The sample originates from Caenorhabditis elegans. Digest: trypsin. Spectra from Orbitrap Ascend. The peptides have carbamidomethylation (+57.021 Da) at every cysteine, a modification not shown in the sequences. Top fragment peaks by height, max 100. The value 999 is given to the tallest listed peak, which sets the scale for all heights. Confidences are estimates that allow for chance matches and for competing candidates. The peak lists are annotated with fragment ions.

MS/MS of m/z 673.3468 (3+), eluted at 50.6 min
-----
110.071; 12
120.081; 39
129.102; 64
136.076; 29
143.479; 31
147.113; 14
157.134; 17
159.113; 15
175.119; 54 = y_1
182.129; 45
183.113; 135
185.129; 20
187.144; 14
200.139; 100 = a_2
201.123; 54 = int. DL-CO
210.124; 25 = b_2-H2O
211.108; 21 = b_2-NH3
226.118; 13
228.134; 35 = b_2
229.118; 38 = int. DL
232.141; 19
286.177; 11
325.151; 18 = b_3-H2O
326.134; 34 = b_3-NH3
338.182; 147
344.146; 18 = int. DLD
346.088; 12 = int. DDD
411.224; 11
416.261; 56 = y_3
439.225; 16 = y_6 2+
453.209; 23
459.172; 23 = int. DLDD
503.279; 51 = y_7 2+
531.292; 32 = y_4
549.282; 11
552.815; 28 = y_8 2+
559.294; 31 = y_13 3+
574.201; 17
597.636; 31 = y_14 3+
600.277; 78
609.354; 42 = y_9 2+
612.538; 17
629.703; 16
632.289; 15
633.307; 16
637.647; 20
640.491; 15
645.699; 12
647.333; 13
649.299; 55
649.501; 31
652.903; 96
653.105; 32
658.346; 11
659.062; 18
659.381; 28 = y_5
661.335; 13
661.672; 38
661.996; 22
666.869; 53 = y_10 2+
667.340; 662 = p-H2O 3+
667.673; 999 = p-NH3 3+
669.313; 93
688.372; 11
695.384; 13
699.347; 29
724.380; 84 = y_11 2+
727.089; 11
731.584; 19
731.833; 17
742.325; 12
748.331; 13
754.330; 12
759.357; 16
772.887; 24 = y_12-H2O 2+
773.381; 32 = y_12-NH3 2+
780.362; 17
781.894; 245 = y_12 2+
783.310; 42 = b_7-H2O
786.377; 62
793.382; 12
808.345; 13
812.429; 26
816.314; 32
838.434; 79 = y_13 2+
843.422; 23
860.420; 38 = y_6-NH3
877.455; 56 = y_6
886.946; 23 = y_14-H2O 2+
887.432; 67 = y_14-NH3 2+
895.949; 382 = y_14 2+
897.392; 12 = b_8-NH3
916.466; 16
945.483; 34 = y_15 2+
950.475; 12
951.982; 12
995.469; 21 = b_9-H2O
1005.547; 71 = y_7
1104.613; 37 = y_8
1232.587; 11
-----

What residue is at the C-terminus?
Arginine, R.

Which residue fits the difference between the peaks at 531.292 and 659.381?
The difference is 128.089, which corresponds to lysine (K), residue mass 128.095.

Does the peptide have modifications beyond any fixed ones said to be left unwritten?
Yes. On the peptide: dioxidation on W11.

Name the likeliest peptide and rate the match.
QVDLDDDIVKW(diox)KDIQR (prob. 0.90)